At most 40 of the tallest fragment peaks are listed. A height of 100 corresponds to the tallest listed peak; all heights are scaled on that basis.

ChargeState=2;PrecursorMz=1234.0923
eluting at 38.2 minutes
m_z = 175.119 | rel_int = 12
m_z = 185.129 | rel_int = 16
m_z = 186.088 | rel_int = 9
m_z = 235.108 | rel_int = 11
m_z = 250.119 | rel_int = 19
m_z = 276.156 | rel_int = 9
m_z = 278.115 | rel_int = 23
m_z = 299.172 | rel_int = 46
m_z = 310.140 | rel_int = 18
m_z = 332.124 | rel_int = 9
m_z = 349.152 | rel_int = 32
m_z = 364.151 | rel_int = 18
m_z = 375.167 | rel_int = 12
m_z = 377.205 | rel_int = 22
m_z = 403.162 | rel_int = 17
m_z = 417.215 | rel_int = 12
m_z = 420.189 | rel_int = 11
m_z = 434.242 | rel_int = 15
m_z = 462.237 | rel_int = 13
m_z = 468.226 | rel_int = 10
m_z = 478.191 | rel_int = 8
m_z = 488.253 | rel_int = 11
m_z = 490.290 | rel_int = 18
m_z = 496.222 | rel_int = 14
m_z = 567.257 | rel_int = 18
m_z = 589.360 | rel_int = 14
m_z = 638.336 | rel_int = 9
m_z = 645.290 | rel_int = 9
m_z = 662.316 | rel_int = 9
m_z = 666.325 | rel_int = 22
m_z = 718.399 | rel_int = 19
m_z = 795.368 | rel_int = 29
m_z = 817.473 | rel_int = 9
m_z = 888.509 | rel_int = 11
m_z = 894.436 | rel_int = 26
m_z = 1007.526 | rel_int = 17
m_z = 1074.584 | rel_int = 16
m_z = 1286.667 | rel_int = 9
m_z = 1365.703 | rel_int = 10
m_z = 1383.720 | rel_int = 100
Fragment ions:
1383.720  y12
299.172  b3
349.152  internal ANY
894.436  y16-H2O²⁺
278.115  internal NY
666.325  internal PPDWAV
377.205  y3
718.399  y6
250.119  internal NY-CO
490.290  y4
310.140  internal DPP
364.151  internal YAE
567.257  internal PPDWA
185.129  b2
1074.584  y9
434.242  a4
589.360  y5
496.222  internal PPDW
462.237  b4
420.189  internal ANYA
888.509  y8
235.108  internal YA
1365.703  y12-H2O
817.473  y7
1286.667  y11
645.290  b6-NH3
186.088  internal AN
276.156  y2
662.316  b6
Peptide call: LANYAEYSGDPPDWAVEVLTEK, almost certain, 99%
Modified residues: none
Molecular formula: C112H163N25O38
Calculated monoisotopic mass: 2466.1591 Da
Backbone bonds with an ion: 14 of 21
Organism: Nitrospira moscoviensis
Observed mass: 2466.170 Da
Residues the ladder does not order: L1-A2, A5-E6, Y7-D10, P12-D13, E21-K22

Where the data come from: Sampled organism(s): Nitrospira moscoviensis. The sample: strain: M-1; genome: NZ_CP011801.1; material: cells; medium: NOB mineral salts medium with nitrite; setting: membrane bioreactor, steady state; extract: membrane protein fraction (DDM solubilised). Digestion protease: trypsin. Instrument: Q Exactive.